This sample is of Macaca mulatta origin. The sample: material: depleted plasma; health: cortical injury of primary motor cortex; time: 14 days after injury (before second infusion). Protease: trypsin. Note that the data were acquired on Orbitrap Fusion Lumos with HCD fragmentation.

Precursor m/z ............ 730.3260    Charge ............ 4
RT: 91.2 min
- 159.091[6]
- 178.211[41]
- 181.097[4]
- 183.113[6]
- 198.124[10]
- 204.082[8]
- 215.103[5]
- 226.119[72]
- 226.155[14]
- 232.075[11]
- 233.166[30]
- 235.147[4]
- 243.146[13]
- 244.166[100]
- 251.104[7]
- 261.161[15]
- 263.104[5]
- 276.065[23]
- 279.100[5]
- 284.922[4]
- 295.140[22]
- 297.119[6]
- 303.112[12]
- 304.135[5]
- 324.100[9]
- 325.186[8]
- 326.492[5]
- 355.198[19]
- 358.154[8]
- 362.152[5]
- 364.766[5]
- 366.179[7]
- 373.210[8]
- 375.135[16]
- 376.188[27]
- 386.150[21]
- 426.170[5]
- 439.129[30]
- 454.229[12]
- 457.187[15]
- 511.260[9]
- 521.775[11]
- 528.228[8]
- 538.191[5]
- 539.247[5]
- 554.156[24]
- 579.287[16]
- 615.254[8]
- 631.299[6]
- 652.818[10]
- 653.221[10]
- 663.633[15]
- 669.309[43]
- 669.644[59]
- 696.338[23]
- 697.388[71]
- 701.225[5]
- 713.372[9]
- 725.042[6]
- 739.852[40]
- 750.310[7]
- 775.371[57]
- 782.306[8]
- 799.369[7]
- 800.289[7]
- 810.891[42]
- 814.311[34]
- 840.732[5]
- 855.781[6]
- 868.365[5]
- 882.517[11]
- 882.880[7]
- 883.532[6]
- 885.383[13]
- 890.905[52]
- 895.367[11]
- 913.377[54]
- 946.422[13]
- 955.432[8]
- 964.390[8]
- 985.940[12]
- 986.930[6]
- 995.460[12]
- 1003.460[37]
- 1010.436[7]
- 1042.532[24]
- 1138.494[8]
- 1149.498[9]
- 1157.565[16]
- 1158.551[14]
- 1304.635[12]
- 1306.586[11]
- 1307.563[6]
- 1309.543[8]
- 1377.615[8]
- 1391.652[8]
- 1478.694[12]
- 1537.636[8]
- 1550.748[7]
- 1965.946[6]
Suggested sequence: LFDYC[Carbamidomethyl]DVPQC[Carbamidomethyl]AASSFDC[Carbamidomethyl]GKPQVEPK (99%)
PTMs: carbamidomethylation on C5, carbamidomethylation on C10 and carbamidomethylation on C17 | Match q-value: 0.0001 | Protein: Plasminogen (PLG, P12545) | Protein positions: 551-575 | Residues the ladder does not order: L1-F2, C5-D6, G18-K19, P20-V22, P24-K25
Fragment ions: 244.166 [y2] | 226.119 [int PQ] | 697.388 [y6] | 669.644 [y18(3+)+i] | 775.371 [y14(2+)] | 913.377 [b7] | 890.905 [y16(2+)] | 669.309 [y18(3+)] | 810.891 [y15(2+)] | 739.852 [y13(2+)] | 1003.460 [y18(2+)] | 814.311 [b6] | 233.166 [a2] | 439.129 [int DYC[Carbamidomethyl]] | 376.188 [b3] | 1042.532 [y9] | 554.156 [int DYC[Carbamidomethyl]D] | 696.338 [y12(2+)] | 276.065 [int C[Carbamidomethyl]D] | 386.150 [int PQC[Carbamidomethyl]] | 355.198 [y3-H2O] | 1157.565 [y10] | 579.287 [y10(2+)] | 375.135 [int C[Carbamidomethyl]DV] | 261.161 [b2] | 457.187 [int PQC[Carbamidomethyl]A] | 226.155 [y2-H2O] | 946.422 [y17-NH3(2+)] | 885.383 [a7] | 243.146 [b2-H2O] | 1478.694 [y13] | 1304.635 [y11] | 303.112 [int C[Carbamidomethyl]AA] | 454.229 [int PQVE] | 895.367 [b7-H2O] | 232.075 [int C[Carbamidomethyl]A] | 521.775 [y9(2+)] | 882.517 [y8] | 198.124 [int PQ-CO] | 652.818 [y11(2+)] | 324.100 [int YC[Carbamidomethyl]] | 511.260 [a4] | 204.082 [int C[Carbamidomethyl]A-CO] | 615.254 [int PQC[Carbamidomethyl]AAS] | 1391.652 [y12] | 373.210 [y3] | 528.228 [int PQC[Carbamidomethyl]AA] | 1138.494 [b9] | 325.186 [int VPQ] | 1010.436 [b8] | 251.104 [int DY-CO] | 539.247 [b4] | 426.170 [int FDY] | 263.104 [int FD] | 279.100 [int DY] | 215.103 [int DV]